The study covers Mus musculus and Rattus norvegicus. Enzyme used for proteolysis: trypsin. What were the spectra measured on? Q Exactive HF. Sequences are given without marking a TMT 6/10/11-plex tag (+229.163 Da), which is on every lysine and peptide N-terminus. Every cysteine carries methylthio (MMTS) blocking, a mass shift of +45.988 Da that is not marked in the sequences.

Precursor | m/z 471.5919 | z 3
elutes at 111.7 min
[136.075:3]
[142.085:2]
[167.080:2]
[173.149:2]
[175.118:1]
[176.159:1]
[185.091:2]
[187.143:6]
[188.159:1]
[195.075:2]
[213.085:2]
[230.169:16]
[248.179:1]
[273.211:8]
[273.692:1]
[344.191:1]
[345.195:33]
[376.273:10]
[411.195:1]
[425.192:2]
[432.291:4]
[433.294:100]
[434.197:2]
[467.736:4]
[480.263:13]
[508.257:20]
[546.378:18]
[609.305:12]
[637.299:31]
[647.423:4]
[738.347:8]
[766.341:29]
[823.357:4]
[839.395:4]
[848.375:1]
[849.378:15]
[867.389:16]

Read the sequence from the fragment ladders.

The precursor at m/z 471.5919, charge 3+, has a neutral mass of 1411.754 Da.

y series | from C-terminus | start H2O + H+ (19.018):
y1 376.273: +357.255 = K(+229.16)
y2 433.294: +57.021 = G
y3 546.378: +113.084 = L/I
y4 647.423: +101.045 = T
Subtracting the last y ion from MH+: 765.34 = residues left unassigned

The b series is read from the N-terminus and starts from a proton (1.007):
b1 345.195: +344.188 = D with the terminal +229.16
b2 508.257: +163.062 = Y
b3 637.299: +129.042 = E
b4 766.341: +129.042 = E
b5 867.389: +101.048 = T
Remainder from the last b ion to MH+ minus water: 527.36 = residues left unassigned

The matched peptide reads DYEETIGK and has a calculated mass of 1411.760 Da. These steps cannot tell L from I.

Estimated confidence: almost certain
Annotation: 433.294 (y2); 345.195 (b1); 637.299 (b3); 766.341 (b4); 508.257 (b2); 546.378 (y3); 867.389 (b5); 230.169 (tag ion); 849.378 (b5-H2O); 480.263 (a2); 609.305 (a3); 376.273 (y1); 738.347 (a4); 647.423 (y4); 839.395 (a5); 136.075 (Imm-Y); 273.692 (y3++)